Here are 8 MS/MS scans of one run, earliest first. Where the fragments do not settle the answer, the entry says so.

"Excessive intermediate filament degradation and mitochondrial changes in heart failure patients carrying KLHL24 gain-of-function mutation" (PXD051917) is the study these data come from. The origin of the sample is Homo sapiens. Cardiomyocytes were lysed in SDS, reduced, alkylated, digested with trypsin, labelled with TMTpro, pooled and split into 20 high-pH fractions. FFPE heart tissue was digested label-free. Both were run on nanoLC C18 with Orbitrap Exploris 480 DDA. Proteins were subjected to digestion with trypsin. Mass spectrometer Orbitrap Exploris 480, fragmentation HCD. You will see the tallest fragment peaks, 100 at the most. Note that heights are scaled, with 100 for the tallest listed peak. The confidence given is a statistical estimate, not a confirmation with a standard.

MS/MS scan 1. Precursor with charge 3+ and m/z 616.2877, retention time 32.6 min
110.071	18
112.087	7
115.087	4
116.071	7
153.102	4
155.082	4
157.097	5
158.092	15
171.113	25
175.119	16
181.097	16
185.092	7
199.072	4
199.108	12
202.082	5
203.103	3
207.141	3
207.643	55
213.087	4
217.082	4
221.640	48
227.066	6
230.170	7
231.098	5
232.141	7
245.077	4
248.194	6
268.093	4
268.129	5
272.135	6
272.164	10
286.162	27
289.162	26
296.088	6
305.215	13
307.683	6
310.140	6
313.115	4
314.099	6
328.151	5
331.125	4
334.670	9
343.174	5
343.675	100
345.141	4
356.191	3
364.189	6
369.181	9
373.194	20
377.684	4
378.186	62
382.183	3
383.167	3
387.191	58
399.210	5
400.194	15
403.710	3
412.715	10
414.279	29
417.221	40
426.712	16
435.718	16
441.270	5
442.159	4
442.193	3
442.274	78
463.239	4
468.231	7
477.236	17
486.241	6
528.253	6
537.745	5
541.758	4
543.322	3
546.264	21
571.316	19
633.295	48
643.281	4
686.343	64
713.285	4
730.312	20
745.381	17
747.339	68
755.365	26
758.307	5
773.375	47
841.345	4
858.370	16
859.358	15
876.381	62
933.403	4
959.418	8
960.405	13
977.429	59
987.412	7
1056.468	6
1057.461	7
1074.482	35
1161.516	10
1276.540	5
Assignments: 175.119 y1 +R, 232.141 y2 +G, 289.162 y3 +G, 417.221 y4 +Q, 546.264 y5 +E, 633.295 y6 +S, 747.339 y7 +N, 876.381 y8 +E, 977.429 y9 +T, 1074.482 y10 +P, 537.745 y10 2+, 1161.516 y11 +S, 1276.540 y12 +D, 442.274 b1 +[TMTpro]-H, 221.640 b1 2+, 571.316 b2 +E, 286.162 b2 2+, 686.343 b3 +D, 343.675 b3 2+, 773.375 b4 +S, 387.191 b4 2+, 435.718 b5 2+ +P, 486.241 b6 2+ +T, 158.092 y1-NH3, 272.135 y3-NH3, 399.210 y4-H2O, 400.194 y4-NH3, 528.253 y5-H2O, 730.312 y7-NH3, 858.370 y8-H2O, 859.358 y8-NH3, 959.418 y9-H2O, 960.405 y9-NH3, 1056.468 y10-H2O, 1057.461 y10-NH3, 334.670 b3-H2O 2+, 755.365 b4-H2O, 378.186 b4-H2O 2+, 426.712 b5-H2O 2+, 477.236 b6-H2O 2+, 541.758 b7-H2O 2+, 414.279 a1, 543.322 a2, 745.381 a4, 157.097 int SP-CO, 171.113 int PT-CO, 181.097 int PT-H2O, 185.092 int SP, 199.072 int SE-H2O, 199.108 int PT, 202.082 int NS, 203.103 int TE-CO, 213.087 int TE-H2O, 217.082 int SE, 227.066 int ED-H2O, 231.098 int TE, 245.077 int ED, 310.140 int PTE-H2O, 313.115 int ENS-H2O, 328.151 int PTE, 331.125 int ENS, 345.141 int TEN, 442.193 int PTEN, 110.071 immonium H, 112.087 immonium R-NH3, 305.215 cleaved tag
Peptide: [TMTpro]-HEDSPTENSEQGGR
Probability: 0.99
Could also be: none close
Monoisotopic mass: 1845.8414 Da
Share of listed intensity explained: 85%
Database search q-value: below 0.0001
Protein's organism: Homo sapiens

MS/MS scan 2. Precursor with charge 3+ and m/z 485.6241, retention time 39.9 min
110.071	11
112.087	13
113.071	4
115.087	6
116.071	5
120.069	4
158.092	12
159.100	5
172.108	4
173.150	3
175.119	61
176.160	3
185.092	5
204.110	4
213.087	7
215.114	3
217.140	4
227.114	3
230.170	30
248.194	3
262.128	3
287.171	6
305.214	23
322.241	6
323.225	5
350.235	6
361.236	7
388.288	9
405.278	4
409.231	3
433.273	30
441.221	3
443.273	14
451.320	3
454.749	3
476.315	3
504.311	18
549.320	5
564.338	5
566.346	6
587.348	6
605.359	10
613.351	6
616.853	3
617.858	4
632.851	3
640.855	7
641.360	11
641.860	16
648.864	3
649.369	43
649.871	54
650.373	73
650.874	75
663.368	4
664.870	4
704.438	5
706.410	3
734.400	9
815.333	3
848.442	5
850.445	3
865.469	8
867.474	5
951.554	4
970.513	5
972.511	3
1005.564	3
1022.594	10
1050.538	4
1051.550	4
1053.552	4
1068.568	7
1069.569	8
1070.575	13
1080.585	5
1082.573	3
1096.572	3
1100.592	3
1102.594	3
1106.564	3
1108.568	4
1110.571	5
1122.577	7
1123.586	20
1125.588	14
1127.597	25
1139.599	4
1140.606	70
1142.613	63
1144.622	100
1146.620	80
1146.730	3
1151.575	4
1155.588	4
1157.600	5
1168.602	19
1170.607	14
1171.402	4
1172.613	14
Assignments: 175.119 y1 +R, 361.236 y3 2+ +NK[TMTpro], 951.554 y5 +TE, 1022.594 y6 +A, 433.273 b1 +[TMTpro]-Q, 504.311 b2 +A, 605.359 b3 +T, 734.400 b4 +E, 848.442 b5 +N, 158.092 y1-NH3, 704.438 y3-NH3, 1005.564 y6-NH3, 587.348 b3-H2O, 405.278 a1, 476.315 a2, 706.410 a4, 112.087 immonium R-NH3, 305.214 cleaved tag
Peptide: [TMTpro]-QATENK[TMTpro]R
Probability: 0.90
Could also be: none close
Monoisotopic mass: 1453.8498 Da
Share of listed intensity explained: 18%
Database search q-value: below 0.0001
Protein's organism: Homo sapiens

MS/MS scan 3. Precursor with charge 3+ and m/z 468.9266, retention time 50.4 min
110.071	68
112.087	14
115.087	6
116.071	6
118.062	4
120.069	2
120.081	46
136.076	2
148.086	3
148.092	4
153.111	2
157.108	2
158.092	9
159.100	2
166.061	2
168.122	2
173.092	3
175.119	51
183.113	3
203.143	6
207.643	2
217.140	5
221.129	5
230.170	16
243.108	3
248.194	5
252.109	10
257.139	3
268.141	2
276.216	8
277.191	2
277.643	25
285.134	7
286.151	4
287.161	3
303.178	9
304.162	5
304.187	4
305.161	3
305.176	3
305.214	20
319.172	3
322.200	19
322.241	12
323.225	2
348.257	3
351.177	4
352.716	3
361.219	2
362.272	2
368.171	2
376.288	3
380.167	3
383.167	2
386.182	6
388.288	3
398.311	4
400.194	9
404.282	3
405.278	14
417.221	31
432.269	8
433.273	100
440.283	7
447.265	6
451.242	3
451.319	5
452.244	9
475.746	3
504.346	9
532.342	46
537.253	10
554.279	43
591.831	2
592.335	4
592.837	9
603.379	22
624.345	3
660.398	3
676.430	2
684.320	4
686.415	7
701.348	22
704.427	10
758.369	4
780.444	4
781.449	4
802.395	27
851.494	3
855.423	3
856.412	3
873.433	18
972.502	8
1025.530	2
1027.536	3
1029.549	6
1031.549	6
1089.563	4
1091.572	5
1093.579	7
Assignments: 175.119 y1 +R, 303.178 y2 +Q, 417.221 y3 +N, 554.279 y4 +H, 277.643 y4 2+, 701.348 y5 +F, 351.177 y5 2+, 802.395 y6 +T, 873.433 y7 +A, 972.502 y8 +V, 433.273 b1 +[TMTpro]-Q, 532.342 b2 +V, 603.379 b3 +A, 704.427 b4 +T, 851.494 b5 +F, 157.108 y1-H2O, 158.092 y1-NH3, 286.151 y2-NH3, 400.194 y3-NH3, 537.253 y4-NH3, 684.320 y5-NH3, 855.423 y7-H2O, 856.412 y7-NH3, 686.415 b4-H2O, 405.278 a1, 504.346 a2, 676.430 a4, 173.092 int AT, 243.108 int NQ, 252.109 int HN, 257.139 int FH-CO, 285.134 int FH, 368.171 int TFH-H2O, 380.167 int HNQ, 386.182 int TFH, 110.071 immonium H, 112.087 immonium R-NH3, 120.081 immonium F, 305.214 cleaved tag
Peptide: [TMTpro]-QVATFHNQR
Probability: 0.99
Could also be: none close
Monoisotopic mass: 1403.7594 Da
Share of listed intensity explained: 71%
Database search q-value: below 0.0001
Protein's organism: Homo sapiens

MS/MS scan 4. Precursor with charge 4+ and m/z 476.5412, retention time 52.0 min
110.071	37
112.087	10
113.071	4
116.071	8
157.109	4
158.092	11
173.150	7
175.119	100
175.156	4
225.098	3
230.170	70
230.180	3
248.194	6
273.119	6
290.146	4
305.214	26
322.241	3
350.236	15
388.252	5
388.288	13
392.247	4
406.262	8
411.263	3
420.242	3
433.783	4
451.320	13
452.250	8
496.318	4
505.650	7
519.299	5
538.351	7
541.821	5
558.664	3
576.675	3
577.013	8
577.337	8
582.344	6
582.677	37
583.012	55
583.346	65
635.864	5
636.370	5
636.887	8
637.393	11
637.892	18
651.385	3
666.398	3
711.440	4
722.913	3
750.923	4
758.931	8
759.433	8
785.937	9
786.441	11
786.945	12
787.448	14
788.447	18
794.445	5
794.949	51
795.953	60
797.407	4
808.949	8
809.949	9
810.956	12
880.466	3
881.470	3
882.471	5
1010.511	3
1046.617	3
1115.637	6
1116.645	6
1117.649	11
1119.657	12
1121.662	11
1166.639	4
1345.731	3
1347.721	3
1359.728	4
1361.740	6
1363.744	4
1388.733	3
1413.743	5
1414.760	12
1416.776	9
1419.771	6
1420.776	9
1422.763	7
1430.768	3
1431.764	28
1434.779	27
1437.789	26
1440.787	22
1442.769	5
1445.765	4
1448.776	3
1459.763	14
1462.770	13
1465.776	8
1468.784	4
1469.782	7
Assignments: 175.119 y1 +R, 290.146 y2 +D, 411.263 y4 2+ +K[TMTpro]V, 519.299 y6 2+ +SE, 1166.639 y7 +E, 433.783 b2 2+ +[TMTpro]-K[TMTpro]E, 541.821 b4 2+ +SE, 505.650 b5 3+ +K[TMTpro], 577.013 b7 3+ +VD, 157.109 y1-H2O, 158.092 y1-NH3, 273.119 y2-NH3, 112.087 immonium R-NH3, 305.214 cleaved tag
Peptide: [TMTpro]-K[TMTpro]ESEK[TMTpro]VDR
Probability: 0.90
Could also be: none close
Monoisotopic mass: 1902.1356 Da
Share of listed intensity explained: 17%
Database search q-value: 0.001
Protein's organism: Homo sapiens

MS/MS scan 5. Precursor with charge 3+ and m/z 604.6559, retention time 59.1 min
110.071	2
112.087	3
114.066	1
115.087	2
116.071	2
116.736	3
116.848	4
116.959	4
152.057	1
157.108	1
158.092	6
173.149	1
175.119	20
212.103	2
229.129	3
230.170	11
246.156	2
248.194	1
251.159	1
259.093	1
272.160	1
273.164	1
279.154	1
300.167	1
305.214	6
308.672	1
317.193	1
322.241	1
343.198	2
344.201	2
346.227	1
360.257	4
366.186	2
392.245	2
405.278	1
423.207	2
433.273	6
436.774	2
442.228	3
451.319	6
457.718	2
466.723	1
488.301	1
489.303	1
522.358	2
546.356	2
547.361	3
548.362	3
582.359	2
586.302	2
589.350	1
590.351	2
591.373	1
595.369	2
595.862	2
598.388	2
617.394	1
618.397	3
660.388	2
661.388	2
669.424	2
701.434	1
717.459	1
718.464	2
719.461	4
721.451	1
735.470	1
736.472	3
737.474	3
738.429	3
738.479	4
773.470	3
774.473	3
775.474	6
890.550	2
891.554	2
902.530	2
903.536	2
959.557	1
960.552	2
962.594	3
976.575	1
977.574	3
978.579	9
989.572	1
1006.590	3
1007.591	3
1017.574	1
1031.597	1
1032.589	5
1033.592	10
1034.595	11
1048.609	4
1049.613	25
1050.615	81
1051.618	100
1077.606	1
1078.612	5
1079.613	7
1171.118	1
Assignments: 451.319 y1 +K[TMTpro], 598.388 y2 +F, 669.424 y3 +A, 392.245 b1 +[TMTpro]-S, 308.672 b3 2+ +HS, 366.186 b4 2+ +D, 423.207 b5 2+ +N, 466.723 b6 2+ +S, 457.718 b6-H2O 2+, 110.071 immonium H, 305.214 cleaved tag
Peptide: [TMTpro]-SHSDNSPNAFK[TMTpro]
Probability: 0.90
Could also be: none close
Monoisotopic mass: 1810.9459 Da
Share of listed intensity explained: 6%
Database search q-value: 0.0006
Protein's organism: Homo sapiens

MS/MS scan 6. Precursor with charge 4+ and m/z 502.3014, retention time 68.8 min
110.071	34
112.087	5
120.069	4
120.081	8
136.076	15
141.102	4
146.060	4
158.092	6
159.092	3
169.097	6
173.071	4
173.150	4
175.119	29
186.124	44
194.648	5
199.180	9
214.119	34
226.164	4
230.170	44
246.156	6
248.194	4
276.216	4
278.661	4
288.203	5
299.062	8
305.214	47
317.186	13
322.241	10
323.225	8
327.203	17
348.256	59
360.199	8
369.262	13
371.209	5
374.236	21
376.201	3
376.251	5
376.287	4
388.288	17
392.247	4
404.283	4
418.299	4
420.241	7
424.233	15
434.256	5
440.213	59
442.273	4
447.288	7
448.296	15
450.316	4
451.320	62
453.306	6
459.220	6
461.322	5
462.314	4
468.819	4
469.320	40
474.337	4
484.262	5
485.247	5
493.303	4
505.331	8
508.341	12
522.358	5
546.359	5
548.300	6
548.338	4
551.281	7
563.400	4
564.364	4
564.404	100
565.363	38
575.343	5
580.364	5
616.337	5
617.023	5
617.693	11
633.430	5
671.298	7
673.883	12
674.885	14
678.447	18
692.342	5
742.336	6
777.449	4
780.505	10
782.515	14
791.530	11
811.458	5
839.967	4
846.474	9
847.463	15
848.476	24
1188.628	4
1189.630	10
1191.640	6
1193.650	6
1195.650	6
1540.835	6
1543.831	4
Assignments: 451.320 y1 +K[TMTpro], 226.164 y1 2+, 317.186 b3 2+ +[TMTpro]-RGD, 847.463 b5 +VD, 424.233 b5 2+, 616.337 b3-NH3, 112.087 immonium R-NH3, 120.081 immonium F, 305.214 cleaved tag
Peptide: [TMTpro]-RGDVDEFK[TMTpro]K[TMTpro]
Probability: 0.90
Could also be: none close
Monoisotopic mass: 2005.1778 Da
Share of listed intensity explained: 14%
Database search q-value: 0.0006
Protein's organism: Homo sapiens

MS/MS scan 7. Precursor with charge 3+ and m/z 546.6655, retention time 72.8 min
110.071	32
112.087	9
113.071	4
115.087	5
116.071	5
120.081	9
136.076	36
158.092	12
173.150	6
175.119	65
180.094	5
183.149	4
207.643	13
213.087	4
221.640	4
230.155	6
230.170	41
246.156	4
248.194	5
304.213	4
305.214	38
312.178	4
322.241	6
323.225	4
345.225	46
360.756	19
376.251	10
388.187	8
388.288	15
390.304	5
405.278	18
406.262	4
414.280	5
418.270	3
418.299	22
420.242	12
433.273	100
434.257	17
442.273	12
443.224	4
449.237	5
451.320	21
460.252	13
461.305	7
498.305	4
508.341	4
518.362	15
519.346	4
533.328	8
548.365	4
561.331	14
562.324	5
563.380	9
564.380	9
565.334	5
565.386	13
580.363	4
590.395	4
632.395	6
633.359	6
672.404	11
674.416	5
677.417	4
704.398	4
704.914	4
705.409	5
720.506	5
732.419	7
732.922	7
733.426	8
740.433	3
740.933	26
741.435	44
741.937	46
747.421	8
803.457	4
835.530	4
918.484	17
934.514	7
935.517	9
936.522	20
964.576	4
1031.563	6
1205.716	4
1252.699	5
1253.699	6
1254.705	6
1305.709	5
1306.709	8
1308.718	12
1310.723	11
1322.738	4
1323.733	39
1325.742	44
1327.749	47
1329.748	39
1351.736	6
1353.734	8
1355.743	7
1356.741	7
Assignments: 451.320 y1 +K[TMTpro], 720.506 y3 +RL, 360.756 y3 2+, 835.530 y4 +D, 418.270 y4 2+, 964.576 y5 +E, 1205.716 y7 +QL, 433.273 b1 +[TMTpro]-Q, 561.331 b2 +Q, 674.416 b3 +L, 803.457 b4 +E, 918.484 b5 +D, 405.278 a1, 112.087 immonium R-NH3, 305.214 cleaved tag
Peptide: [TMTpro]-QQLEDRLK[TMTpro]
Probability: 0.50
Could also be: [TMTpro]-QQLDERLK[TMTpro], probability 0.20

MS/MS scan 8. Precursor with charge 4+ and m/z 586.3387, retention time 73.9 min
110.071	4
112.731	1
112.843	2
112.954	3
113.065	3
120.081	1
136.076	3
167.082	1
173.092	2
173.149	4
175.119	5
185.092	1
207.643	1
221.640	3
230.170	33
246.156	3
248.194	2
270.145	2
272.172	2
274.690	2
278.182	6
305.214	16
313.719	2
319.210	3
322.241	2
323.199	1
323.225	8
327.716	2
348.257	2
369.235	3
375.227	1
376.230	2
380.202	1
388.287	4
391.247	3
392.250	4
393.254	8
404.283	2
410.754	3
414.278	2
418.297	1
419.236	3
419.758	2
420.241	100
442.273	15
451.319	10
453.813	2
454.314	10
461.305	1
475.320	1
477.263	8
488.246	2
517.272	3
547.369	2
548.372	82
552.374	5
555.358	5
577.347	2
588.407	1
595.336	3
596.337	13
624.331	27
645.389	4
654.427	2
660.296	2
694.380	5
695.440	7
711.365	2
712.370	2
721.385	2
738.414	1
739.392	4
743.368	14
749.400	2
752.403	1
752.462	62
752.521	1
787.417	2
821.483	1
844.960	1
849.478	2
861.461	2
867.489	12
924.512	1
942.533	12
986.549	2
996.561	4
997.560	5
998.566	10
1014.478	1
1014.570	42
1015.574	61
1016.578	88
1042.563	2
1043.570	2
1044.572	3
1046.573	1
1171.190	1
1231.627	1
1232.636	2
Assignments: 175.119 y1 +R, 246.156 y2 +A, 517.272 y5 +AAE, 743.368 y7 +PE, 694.380 y10 2+ +PK[TMTpro]D, 844.960 y13 2+ +TTV, 442.273 b1 +[TMTpro]-H, 221.640 b1 2+, 555.358 b2 +L, 278.182 b2 2+, 654.427 b3 +V, 327.716 b3 2+, 369.235 b4-H2O 2+, 419.758 b5-H2O 2+, 414.278 a1, 110.071 immonium H, 305.214 cleaved tag
Peptide: [TMTpro]-HLVTTVPK[TMTpro]DPEAAEAR
Probability: 0.90
Could also be: none close
Monoisotopic mass: 2341.3251 Da
Share of listed intensity explained: 11%
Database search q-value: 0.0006
Protein's organism: Homo sapiens